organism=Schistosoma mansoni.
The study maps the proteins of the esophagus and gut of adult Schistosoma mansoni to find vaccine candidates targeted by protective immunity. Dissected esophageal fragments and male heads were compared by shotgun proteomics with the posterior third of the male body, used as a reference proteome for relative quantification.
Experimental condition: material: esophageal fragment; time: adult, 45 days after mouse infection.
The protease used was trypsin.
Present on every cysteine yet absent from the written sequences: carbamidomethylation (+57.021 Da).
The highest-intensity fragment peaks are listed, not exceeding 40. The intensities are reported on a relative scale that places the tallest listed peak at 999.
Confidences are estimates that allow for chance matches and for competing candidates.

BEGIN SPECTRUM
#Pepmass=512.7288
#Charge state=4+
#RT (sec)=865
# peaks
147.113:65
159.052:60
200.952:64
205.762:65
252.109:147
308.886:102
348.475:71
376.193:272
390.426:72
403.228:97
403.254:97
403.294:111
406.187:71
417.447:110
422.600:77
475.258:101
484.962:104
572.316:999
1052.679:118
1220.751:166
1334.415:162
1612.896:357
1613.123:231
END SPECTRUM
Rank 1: HNQSNHQDNNDATPVNSR
Posterior probability: 0.60
Measured neutral mass: 2046.886 Da
Interpreted peaks:
376.193	y3 +NSR
475.258	y4 +V
572.316	y5 +P
252.109	b2 +HN